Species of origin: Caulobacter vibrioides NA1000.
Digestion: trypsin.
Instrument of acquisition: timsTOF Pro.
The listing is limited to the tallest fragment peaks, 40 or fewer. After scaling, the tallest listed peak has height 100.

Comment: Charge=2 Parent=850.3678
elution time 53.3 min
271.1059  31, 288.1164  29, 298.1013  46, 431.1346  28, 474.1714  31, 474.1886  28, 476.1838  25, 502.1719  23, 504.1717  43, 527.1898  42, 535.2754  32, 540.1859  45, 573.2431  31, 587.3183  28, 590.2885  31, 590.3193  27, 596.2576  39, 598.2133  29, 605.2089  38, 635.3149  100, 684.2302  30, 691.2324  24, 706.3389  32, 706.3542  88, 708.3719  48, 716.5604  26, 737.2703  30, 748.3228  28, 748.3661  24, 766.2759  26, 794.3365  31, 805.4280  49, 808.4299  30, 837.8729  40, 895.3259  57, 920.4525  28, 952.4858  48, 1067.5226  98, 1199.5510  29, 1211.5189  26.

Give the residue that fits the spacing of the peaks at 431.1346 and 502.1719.
The observed gap, 71.0373, agrees with the residue mass of alanine (A), 71.0371.

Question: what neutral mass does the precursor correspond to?
Taking the proton mass 1.00728 off the m/z and then multiplying by 2 gives 1698.721 Da.

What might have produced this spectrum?
* DAEDAMDFVATDLMR 0.99

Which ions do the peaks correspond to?
635.3149 -> y5, 1067.5226 -> y9, 706.3542 -> y6, 895.3259 -> b8, 805.4280 -> y7, 952.4858 -> y8, 298.1013 -> b3-H2O, 288.1164 -> a3, 748.3228 -> y13-H2O(2+), 431.1346 -> b4, 502.1719 -> b5

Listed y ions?
y5, y6, y7, y8 and y9.

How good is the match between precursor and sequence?
The calculated value is m/z 850.3687, and the resulting error is -1.1 ppm.

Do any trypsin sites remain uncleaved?
Zero missed sites.

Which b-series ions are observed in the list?
b4, b5 and b8.